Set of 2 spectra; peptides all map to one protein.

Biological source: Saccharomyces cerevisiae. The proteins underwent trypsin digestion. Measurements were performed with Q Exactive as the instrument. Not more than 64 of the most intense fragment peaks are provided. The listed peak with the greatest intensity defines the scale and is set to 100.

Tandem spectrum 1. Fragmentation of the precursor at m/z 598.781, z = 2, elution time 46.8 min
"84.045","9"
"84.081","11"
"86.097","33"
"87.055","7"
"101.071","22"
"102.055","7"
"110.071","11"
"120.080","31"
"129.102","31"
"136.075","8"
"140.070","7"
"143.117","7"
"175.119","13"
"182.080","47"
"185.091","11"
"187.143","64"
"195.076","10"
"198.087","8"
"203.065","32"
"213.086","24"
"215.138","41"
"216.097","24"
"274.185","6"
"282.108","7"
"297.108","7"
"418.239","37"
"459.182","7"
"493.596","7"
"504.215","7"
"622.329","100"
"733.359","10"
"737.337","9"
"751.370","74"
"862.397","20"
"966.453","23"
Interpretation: ETSQEGFSGVR
Probability correct: 0.99
Interpreted peaks: 84.045 E-H2O immonium, 101.071 Q immonium, 102.055 a1, 120.080 F immonium, 175.119 y1, 198.087 int(SQ-H2O), 213.086 b2-H2O, 216.097 int(SQ), 274.185 y2, 418.239 y4, 622.329 y6, 733.359 y7-H2O, 751.370 y7, 862.397 y8-NH3, 966.453 y9

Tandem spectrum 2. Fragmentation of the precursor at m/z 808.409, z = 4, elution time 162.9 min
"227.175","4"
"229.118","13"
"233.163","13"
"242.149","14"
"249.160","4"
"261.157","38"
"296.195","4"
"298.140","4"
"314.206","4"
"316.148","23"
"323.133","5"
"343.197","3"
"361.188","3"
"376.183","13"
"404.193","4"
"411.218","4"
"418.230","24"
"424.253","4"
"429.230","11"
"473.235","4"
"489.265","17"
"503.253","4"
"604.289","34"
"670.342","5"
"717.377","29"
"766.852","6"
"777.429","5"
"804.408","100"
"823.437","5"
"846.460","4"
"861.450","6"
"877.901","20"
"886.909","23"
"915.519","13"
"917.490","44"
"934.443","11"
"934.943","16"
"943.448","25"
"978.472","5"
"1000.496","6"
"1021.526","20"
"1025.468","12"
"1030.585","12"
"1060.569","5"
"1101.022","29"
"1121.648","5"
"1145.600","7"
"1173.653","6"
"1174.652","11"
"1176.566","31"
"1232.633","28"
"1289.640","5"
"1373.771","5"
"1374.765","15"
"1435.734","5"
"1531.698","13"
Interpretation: LFTEYKQEHPEEPGSLISDLLSLDLDNK
Probability correct: 0.99
Interpreted peaks: 227.175 int(LI), 229.118 int(DL), 233.163 a2, 261.157 b2, 296.195 int(SLI-H2O), 298.140 int(ISD-H2O), 314.206 int(SLI), 316.148 int(ISD), 376.183 y3, 429.230 int(LISD), 473.235 b4-H2O, 489.265 y4, 604.289 y5, 717.377 y6, 804.408 y7, 877.901 b15-H2O++, 886.909 b15++, 917.490 y8, 934.443 b16-H2O++, 934.943 b16-NH3++, 943.448 b16++, 1030.585 y9, 1101.022 b19++, 1145.600 y10, 1176.566 b9, 1232.633 y11, 1531.698 b12

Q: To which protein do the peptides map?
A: Polyphosphatidylinositol phosphatase INP53 (INP53, Q12271).

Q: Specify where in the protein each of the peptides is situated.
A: ETSQEGFSGVR (374-384), LFTEYKQEHPEEPGSLISDLLSLDLDNK (875-902).

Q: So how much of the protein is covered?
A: The sequence coverage is 39 of 1107 residues, equal to 4%.